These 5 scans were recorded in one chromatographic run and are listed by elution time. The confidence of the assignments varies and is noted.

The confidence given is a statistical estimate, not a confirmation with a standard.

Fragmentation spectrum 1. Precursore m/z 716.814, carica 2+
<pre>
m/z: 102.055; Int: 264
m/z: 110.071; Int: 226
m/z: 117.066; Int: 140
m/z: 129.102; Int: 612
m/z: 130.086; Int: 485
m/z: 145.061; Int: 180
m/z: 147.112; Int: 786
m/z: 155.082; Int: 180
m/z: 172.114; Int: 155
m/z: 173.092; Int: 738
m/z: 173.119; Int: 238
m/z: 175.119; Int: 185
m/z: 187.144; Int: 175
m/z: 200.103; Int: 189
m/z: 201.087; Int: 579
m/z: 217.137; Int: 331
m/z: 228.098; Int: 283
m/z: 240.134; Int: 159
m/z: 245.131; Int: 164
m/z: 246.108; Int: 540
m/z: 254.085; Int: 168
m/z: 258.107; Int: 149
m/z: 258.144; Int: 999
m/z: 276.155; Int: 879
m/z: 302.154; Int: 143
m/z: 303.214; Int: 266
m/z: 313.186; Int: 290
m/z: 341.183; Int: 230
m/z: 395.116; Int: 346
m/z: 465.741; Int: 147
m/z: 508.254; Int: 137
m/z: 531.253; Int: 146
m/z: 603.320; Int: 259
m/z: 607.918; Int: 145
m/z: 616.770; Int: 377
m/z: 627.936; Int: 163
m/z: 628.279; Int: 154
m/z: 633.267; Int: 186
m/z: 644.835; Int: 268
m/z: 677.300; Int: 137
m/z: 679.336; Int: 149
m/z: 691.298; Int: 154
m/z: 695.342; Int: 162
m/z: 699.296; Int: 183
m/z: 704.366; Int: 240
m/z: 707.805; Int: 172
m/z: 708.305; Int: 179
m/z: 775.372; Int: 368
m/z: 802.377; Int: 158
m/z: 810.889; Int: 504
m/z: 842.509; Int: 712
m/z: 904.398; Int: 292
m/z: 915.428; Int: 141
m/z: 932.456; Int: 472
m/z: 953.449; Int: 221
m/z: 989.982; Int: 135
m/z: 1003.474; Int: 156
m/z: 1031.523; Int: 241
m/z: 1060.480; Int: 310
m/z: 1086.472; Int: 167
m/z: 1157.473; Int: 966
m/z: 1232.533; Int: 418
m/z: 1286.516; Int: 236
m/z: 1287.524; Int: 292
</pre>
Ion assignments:
mz,ion
147.112,y_1
276.155,y_2
904.398,y_7
1003.474,y_8
1060.480,y_9
1232.533,y_11
616.770,y_11^2
201.087,b_2
258.107,b_3
1157.473,b_11
1286.516,b_12
129.102,y_1-H2O
130.086,y_1-NH3
258.144,y_2-H2O
173.092,a_2
707.805,parent-H2O^2
708.305,parent-NH3^2
102.055,immonium E
1287.524,b_12 iso1
Top hit: AEGDGVYTLNDEK and a sodium ion in place of a proton (+21.982 Da), position not fixed by the fragments [very likely, 90%]
Observed mass: 1431.613 Da

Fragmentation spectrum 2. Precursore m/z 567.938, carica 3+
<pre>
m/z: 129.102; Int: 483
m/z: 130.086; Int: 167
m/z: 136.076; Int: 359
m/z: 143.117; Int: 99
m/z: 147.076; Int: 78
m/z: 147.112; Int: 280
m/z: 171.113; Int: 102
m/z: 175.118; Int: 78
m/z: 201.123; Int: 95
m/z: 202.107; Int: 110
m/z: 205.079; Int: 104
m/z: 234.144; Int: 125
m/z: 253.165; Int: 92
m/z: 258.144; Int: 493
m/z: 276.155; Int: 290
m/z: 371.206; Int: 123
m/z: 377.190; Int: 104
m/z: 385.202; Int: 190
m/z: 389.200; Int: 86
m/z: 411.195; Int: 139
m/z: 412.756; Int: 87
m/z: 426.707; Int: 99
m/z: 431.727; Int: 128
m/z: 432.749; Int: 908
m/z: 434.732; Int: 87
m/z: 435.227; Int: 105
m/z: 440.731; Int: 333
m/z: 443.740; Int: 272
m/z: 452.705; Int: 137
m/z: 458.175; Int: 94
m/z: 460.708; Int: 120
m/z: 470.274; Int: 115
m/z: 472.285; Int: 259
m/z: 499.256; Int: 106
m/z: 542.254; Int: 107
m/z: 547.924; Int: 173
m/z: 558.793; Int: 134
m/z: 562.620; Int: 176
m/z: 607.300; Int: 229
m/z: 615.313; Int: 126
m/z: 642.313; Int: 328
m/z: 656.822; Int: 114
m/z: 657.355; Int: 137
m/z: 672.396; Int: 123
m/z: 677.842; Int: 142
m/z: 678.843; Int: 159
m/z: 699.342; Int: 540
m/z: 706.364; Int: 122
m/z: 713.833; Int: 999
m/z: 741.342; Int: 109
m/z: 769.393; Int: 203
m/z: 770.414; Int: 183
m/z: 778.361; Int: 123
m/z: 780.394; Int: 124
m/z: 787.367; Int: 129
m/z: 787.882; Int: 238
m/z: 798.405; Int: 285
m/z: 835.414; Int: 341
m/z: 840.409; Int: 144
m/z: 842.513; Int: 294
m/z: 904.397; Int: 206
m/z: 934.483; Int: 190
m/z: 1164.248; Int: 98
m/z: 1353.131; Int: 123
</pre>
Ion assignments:
mz,ion
147.112,y_1
276.155,y_2
741.342,y_6
904.397,y_7
452.705,y_7^2
470.274,b_4
642.313,b_6
699.342,b_7
798.405,b_8
713.833,b_13^2
778.361,b_14^2
129.102,y_1-H2O
130.086,y_1-NH3
258.144,y_2-H2O
253.165,b_2-NH3
780.394,b_8-H2O
770.414,a_8
136.076,immonium Y
Top hit: LRAEGDGVYTLNDEK, carrying a sodium ion in place of a proton (+21.982 Da) at an undetermined site [very likely, 90%]
Observed mass: 1700.792 Da

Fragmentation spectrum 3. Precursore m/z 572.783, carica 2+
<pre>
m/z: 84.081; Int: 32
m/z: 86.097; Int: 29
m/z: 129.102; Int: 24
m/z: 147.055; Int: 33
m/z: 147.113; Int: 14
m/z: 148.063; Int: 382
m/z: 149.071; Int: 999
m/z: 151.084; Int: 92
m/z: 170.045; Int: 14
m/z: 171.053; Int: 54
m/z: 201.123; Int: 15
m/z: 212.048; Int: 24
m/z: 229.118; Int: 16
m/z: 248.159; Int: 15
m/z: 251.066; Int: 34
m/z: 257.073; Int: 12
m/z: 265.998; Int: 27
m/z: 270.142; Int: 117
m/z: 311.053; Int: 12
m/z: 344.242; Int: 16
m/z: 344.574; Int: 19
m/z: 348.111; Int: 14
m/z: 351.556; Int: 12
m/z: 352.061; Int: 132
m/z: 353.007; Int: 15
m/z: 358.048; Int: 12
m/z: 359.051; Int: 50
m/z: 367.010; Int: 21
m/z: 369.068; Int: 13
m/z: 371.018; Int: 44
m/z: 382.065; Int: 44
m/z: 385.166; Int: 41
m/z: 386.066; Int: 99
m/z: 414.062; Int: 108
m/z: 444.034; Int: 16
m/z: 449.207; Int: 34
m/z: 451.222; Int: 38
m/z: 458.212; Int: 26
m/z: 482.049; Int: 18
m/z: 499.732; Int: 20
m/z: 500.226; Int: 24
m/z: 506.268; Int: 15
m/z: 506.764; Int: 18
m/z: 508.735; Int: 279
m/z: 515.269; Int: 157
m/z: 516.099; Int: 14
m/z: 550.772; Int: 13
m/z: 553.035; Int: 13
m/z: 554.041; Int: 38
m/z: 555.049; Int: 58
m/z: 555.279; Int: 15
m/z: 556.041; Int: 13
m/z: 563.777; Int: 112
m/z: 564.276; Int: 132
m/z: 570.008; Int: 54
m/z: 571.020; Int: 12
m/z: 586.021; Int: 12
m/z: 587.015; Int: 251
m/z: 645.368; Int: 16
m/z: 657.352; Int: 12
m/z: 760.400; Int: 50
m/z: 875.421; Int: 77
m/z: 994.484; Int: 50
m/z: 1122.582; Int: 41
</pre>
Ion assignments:
mz,ion
147.113,y_1
248.159,y_2
385.166,y_3
515.269,y_8^2
229.118,b_2
645.368,b_5
760.400,b_6
449.207,b_7^2
499.732,b_8^2
129.102,y_1-H2O
506.268,y_8-H2O^2
506.764,y_8-NH3^2
201.123,a_2
563.777,parent-H2O^2
564.276,parent-NH3^2
84.081,immonium K-NH3
86.097,immonium L/I
Top hit: DLLFRDDTK + a sodium ion in place of a proton (+21.982 Da) (site open) [toss-up, 60%]
Observed mass: 1143.551 Da

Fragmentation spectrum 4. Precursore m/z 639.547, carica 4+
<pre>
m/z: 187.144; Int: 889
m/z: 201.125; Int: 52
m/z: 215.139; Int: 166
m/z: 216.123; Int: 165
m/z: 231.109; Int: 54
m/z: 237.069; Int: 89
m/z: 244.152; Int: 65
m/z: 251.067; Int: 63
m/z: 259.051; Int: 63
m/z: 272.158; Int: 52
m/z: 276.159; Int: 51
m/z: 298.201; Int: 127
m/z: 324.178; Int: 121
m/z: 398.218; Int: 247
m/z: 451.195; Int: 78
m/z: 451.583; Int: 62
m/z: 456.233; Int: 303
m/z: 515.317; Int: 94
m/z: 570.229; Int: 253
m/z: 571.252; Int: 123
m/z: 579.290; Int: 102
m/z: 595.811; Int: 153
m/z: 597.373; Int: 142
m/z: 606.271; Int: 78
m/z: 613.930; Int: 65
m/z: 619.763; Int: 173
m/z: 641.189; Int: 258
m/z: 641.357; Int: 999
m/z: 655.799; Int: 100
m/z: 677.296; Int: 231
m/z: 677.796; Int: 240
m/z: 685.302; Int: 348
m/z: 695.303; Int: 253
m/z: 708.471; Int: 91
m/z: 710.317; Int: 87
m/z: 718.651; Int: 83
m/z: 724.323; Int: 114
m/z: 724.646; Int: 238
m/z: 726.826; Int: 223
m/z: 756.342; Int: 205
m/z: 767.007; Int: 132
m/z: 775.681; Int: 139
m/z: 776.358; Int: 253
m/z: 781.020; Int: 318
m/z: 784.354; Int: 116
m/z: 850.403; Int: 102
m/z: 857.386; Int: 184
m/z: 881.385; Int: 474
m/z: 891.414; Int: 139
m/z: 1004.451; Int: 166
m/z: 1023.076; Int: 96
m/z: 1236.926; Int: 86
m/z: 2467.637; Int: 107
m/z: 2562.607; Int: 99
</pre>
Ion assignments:
mz,ion
456.233,y_4
571.252,y_5
685.302,y_6
756.342,y_7
857.386,y_8
1004.451,y_9
613.930,y_16^3
695.303,y_18^3
724.323,y_19^3
781.020,y_21^3
215.139,b_2
272.158,b_3
677.296,b_12^2
726.826,b_13^2
776.358,b_14^2
891.414,b_16-H2O^2
187.144,a_2
677.796,b_12^2 iso1
Top hit: TLGISPFHEFADVVFTANDSGHR, carrying a potassium ion in place of a proton (+37.956 Da) at an undetermined site [very likely, 90%]
Observed mass: 2554.159 Da

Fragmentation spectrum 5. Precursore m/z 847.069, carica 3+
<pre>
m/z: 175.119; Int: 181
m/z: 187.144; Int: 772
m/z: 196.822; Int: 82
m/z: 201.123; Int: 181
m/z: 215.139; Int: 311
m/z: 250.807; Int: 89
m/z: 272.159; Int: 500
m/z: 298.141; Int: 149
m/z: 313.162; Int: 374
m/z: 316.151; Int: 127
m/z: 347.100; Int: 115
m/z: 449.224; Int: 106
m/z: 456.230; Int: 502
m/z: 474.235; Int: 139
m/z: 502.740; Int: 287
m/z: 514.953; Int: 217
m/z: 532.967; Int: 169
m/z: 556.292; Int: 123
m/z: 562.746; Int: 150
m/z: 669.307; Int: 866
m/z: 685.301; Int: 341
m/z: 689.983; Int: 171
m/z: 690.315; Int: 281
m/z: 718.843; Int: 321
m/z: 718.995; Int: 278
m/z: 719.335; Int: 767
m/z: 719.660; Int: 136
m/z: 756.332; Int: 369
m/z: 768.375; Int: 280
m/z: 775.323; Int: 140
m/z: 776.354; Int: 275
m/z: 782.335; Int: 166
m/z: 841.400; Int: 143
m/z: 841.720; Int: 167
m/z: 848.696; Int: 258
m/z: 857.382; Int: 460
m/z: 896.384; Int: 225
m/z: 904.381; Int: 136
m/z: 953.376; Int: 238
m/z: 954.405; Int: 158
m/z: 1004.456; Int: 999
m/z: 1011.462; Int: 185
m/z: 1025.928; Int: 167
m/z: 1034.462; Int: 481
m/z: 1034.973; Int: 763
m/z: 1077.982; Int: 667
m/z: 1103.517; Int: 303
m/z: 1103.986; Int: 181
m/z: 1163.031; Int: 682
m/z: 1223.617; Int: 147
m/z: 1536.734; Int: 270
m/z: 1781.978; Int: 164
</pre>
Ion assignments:
mz,ion
175.119,y_1
456.230,y_4
685.301,y_6
756.332,y_7
857.382,y_8
1004.456,y_9
1103.517,y_10
1034.462,y_18^2
1077.982,y_19^2
1163.031,y_21^2
215.139,b_2
272.159,b_3
502.740,b_9^2
669.307,b_12^2
718.843,b_13^2
768.375,b_14^2
187.144,a_2
841.400,parent-NH3^3
201.123,internal IS
1034.973,y_18^2 iso1
Top hit: TLGISPFHEFADVVFTANDSGHR + a sodium ion in place of a proton (+21.982 Da) (site open) [very likely, 90%]
Observed mass: 2538.185 Da

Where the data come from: The specimen is from Mus musculus. Mice with colitis induced by dextran sodium sulfate were compared with control mice to test how peripheral intestinal inflammation changes cerebrospinal fluid protein composition. Label-free proteomics was run on single-animal CSF samples. The sample: material: cerebrospinal fluid; extract: ENRICH-iST bead enrichment. The protease used was trypsin. Which instrument? Q Exactive.